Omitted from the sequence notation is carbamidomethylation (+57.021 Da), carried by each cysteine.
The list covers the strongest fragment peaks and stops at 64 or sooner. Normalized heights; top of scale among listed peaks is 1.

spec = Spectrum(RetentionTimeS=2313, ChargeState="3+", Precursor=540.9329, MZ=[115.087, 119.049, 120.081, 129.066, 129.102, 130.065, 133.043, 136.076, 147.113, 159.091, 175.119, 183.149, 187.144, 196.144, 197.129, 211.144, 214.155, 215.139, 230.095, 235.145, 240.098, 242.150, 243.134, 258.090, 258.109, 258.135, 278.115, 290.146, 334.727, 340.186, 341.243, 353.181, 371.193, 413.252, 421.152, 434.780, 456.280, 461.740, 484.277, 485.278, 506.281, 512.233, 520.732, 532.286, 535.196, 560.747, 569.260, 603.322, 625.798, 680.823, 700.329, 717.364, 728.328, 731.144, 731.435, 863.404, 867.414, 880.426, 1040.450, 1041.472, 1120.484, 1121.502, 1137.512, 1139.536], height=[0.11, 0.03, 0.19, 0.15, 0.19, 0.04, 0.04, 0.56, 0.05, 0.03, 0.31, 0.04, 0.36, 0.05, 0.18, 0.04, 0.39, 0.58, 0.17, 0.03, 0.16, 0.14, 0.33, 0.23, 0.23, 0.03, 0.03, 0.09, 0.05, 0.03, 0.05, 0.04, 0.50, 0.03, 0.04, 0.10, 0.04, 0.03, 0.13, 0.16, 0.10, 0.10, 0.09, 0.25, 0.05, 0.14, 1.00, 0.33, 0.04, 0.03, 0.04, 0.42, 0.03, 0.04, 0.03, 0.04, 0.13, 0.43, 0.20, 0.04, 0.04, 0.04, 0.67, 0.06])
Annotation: 175.119 = y(1); 290.146 = y(2); 532.286 = y(3); 603.322 = y(4); 717.364 = y(5); 880.426 = y(6); 1040.450 = y(7); 520.732 = y(7)(2+); 1137.512 = y(8); 569.260 = y(8)(2+); 625.798 = y(9)(2+); 243.134 = b(2); 371.193 = b(3); 484.277 = b(4); 258.135 = y(3)-NH3(2+); 863.404 = y(6)-NH3; 1120.484 = y(8)-NH3; 560.747 = y(8)-NH3(2+); 680.823 = y(10)-H2O(2+); 353.181 = b(3)-H2O; 215.139 = a(2); 456.280 = a(4); 183.149 = internal-IP-CO; 211.144 = internal-IP; 214.155 = internal-QI-CO; 230.095 = internal-PC-CO; 240.098 = internal-EQ-H2O; 242.150 = internal-QI; 258.090 = internal-PC; 258.109 = internal-EQ; 278.115 = internal-YN; 421.152 = internal-PCY; 535.196 = internal-PCYN; 133.043 = imm C(cam); 136.076 = imm Y
Proposed peptide: IEQIPCYNAK[+114.0429]DR, probability 99%
Modified residues: a diglycine remnant of ubiquitin on K10
Chemical formula: C68H109N21O23S
Explained intensity: 76%
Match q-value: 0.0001
Protein: Nuclear pore complex protein Nup98-Nup96 (Nup98, Q6PFD9)
Taxon: Mus musculus

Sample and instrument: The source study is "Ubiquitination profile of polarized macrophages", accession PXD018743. The biological material was derived from Mus musculus. Experimental condition: material: macrophages; treatment: lipopolysaccharide; extract: K-ε-GG ubiquitin remnant peptide enrichment. Proteins were proteolysed with trypsin. Precursors were fragmented using HCD; instrument: Q Exactive.